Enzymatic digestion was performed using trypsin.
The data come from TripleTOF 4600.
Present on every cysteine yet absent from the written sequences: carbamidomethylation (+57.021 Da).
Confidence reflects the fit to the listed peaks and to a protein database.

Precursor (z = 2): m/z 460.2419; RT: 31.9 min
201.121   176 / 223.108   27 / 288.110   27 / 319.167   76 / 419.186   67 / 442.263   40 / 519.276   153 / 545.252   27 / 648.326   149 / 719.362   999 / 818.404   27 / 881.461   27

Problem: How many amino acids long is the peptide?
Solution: Residues: 9.

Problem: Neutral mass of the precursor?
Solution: It is 918.469 Da, since (m/z − 1.00728) × 2 gives that value.

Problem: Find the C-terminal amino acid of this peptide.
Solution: Lysine [K].

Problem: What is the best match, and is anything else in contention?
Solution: TVAESLGDK - very high, 99%

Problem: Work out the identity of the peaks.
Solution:
  719.362 y7
  201.121 b2
  519.276 y5
  648.326 y6
  319.167 y3

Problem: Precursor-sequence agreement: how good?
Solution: Error in ppm: +3.7 (calculated m/z 460.2402).

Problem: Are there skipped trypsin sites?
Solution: None present.

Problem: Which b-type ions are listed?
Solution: b2.